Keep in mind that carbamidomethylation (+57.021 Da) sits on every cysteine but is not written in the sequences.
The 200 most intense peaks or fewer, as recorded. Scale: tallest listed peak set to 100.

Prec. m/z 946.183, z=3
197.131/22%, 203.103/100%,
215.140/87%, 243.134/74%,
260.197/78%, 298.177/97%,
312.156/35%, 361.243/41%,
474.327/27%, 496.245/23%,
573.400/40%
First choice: TTIESLDGPVELEVRPGVQAGDVLTIK [60%] or other [40%]
Neutral mass: 2835.527 Da
Explained peaks: 260.197 y2+; 361.243 y3+; 474.327 y4+; 573.400 y5+; 203.103 b2+; 298.177 b3-H2O+; 215.140 internal-TI; 243.134 internal-IE

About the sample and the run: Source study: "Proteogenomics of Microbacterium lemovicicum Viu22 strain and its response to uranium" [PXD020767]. Species: Microbacterium sp. LEw-1055. The sample: strain: Viu22. Peptides were produced with trypsin as the protease. Run on Q Exactive HF.